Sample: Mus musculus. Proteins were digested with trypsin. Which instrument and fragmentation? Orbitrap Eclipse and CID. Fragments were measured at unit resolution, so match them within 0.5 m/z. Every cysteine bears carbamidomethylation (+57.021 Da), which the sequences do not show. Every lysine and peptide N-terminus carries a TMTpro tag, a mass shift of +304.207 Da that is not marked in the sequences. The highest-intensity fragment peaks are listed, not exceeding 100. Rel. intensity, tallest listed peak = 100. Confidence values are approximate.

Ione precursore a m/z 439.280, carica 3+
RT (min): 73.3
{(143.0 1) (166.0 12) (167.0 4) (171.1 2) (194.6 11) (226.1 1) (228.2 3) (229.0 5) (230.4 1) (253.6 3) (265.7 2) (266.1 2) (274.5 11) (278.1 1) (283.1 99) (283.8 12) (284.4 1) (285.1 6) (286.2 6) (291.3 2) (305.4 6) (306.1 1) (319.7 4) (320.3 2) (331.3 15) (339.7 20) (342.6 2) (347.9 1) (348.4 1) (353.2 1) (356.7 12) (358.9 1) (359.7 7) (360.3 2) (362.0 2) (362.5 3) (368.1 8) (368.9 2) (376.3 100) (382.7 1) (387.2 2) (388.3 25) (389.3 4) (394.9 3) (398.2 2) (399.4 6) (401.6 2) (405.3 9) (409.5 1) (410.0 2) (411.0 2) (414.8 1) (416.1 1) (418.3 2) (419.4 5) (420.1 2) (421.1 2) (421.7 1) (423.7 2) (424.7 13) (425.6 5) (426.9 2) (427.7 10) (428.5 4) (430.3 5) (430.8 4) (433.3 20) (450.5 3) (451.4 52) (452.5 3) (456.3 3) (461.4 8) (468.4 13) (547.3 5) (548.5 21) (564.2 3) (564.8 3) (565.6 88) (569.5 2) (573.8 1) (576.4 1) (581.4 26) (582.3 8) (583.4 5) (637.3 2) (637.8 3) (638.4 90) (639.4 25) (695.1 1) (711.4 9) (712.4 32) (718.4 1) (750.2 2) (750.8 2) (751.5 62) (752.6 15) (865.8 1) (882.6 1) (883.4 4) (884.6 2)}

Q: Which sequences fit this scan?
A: GGYGLLK
Match probability: 98%
Alternative assignments: nothing close

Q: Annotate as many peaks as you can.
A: 283.1 -> y2++ | 419.4 -> b2+ | 451.4 -> y1+ | 452.5 -> y1+ iso1